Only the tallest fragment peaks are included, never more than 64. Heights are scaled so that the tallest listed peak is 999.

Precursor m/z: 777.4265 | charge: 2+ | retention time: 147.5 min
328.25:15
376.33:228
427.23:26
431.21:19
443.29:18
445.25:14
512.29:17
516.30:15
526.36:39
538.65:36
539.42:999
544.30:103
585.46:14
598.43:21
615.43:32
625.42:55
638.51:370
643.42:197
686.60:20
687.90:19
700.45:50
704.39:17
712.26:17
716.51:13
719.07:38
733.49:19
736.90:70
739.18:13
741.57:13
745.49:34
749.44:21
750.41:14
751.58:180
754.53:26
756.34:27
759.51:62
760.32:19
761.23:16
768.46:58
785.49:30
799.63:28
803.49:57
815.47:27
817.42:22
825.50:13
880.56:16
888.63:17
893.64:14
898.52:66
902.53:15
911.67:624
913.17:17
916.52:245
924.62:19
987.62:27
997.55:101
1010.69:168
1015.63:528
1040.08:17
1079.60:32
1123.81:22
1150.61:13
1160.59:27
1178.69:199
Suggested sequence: VTDDLVC(cam)LVYK(tmt)
Match confidence: 99%
Mods: carbamidomethylation on C7 and a TMT 6/10/11-plex tag on K11
Elemental formula: C67[13C]4H117N14[15N]O21S
Monoisotopic mass: 1552.8374 Da
Precursor error: +0.7 ppm
Share of listed intensity explained: 82%
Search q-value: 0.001
Protein's organism: Homo sapiens
Peak annotations: 376.33 -> y1; 539.42 -> y2; 638.51 -> y3; 751.58 -> y4; 911.67 -> y5; 1010.69 -> y6; 1123.81 -> y7; 544.30 -> b5; 643.42 -> b6; 803.49 -> b7; 916.52 -> b8; 1015.63 -> b9; 1178.69 -> b10; 526.36 -> b5-18; 625.42 -> b6-18; 785.49 -> b7-18; 898.52 -> b8-18; 997.55 -> b9-18; 1160.59 -> b10-18; 615.43 -> a6; 987.62 -> a9; 768.46 -> parent-18(2+)

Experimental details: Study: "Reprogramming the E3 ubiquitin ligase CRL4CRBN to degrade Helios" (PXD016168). The sample derives from Homo sapiens. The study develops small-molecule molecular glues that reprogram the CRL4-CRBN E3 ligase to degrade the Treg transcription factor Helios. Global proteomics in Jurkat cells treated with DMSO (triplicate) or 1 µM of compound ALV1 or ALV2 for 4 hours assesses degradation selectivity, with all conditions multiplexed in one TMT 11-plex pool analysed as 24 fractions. Digested with trypsin. These are CID spectra acquired on Orbitrap Fusion Lumos. The fragment scans are low resolution (about ±0.5 m/z).